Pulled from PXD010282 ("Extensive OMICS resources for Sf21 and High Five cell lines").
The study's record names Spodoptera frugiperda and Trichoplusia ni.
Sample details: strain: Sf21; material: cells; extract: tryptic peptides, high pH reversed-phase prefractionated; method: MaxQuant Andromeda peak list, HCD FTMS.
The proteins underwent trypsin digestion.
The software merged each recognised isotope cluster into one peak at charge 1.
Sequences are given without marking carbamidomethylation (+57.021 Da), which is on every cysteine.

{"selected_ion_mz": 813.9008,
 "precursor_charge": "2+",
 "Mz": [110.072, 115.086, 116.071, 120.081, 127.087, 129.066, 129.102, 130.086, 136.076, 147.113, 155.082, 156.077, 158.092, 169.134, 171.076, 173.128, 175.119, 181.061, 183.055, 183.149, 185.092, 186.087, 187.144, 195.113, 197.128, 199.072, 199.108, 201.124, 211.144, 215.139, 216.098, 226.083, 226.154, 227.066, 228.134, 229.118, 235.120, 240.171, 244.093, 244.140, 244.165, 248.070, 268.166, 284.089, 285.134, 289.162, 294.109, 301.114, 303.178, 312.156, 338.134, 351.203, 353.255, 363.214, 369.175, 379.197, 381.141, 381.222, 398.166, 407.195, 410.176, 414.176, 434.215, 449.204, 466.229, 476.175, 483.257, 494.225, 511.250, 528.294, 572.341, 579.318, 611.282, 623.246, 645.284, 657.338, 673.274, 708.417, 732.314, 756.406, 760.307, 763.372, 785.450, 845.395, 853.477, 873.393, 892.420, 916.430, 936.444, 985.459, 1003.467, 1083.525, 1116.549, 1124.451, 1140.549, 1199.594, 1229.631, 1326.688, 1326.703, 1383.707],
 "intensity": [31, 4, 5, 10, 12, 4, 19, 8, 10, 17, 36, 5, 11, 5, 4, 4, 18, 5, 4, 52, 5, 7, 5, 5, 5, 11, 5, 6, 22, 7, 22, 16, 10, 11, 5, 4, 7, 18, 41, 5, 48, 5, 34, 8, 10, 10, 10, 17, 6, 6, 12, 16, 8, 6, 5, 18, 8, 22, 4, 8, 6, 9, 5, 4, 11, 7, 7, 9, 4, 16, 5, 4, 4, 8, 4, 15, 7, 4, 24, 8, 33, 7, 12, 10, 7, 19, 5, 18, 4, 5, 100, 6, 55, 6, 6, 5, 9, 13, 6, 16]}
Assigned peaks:
mz,ion
147.113,y1
244.165,y2
381.222,y3
528.294,y4
657.338,y5
756.406,y6
916.430,y7
1003.467,y8
1116.549,y9
1229.631,y10
1326.688,y11
1383.707,y12
244.093,b2
301.114,b3
398.166,b4
511.250,b5
129.102,y1-H2O
130.086,y1-NH3
226.154,y2-H2O
363.214,y3-H2O
985.459,y8-H2O
226.083,b2-H2O
227.066,b2-NH3
284.089,b3-NH3
381.141,b4-NH3
494.225,b5-NH3
216.098,a2
483.257,a5
127.087,internal GP-CO
155.082,internal GP
173.128,internal IS-CO
183.149,internal PI-CO
201.124,internal IS
211.144,internal PI
229.118,internal VE
235.120,internal HP
248.070,internal SC
268.166,internal GPI
285.134,internal FH
414.176,internal EFH
110.072,imm(H)
120.081,imm(F)
Peptide call: NEGPIISCVEFHPK (0.99)
Modified residues: only the fixed ones | Elemental formula: C72H111N19O22S | Intensity explained: 62% | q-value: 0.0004